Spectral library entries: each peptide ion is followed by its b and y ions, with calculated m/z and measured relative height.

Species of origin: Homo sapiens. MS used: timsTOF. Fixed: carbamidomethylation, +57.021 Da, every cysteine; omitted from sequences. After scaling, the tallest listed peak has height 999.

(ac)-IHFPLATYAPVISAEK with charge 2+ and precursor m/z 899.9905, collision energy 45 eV
434.225 320 y4
547.309 385 y5
646.377 235 y6
721.403 200 b6
743.430 999 y7
814.467 435 y8
977.530 45 y9
1056.551 335 b9
1078.578 45 y10
1149.615 315 y11
1359.752 455 y13
1506.820 524 y14

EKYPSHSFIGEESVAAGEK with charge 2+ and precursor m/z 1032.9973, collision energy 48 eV
333.177 660 y3
404.214 521 y4
421.208 999 b3
475.251 869 y5
790.394 217 y8
976.452 903 b8
1547.734 408 y15

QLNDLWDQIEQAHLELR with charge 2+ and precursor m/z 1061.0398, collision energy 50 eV
471.220 333 b4
530.330 441 y4
584.304 999 b5
667.389 503 y5
738.426 713 y6
770.383 240 b6
866.484 674 y7
885.410 364 b7
995.527 589 y8
1108.611 302 y9
1236.670 325 y10

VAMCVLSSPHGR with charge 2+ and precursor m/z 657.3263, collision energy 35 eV
232.140 815 y2
462.184 791 b4
466.252 264 y4
553.284 727 y5
561.252 264 b5
640.316 999 y6
674.336 496 b6
753.400 400 y7
852.469 264 y8
1012.499 512 y9
1214.577 344 y11

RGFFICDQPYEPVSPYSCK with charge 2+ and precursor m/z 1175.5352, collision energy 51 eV
654.292 975 y5
741.324 297 y6
896.408 535 b7
937.445 619 y8
1024.467 999 b8

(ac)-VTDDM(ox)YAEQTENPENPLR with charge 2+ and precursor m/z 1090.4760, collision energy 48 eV
385.256 421 y3
628.341 445 y5
725.394 722 y6
839.437 819 y7
968.480 999 y8
1069.527 626 y9
1326.628 433 y11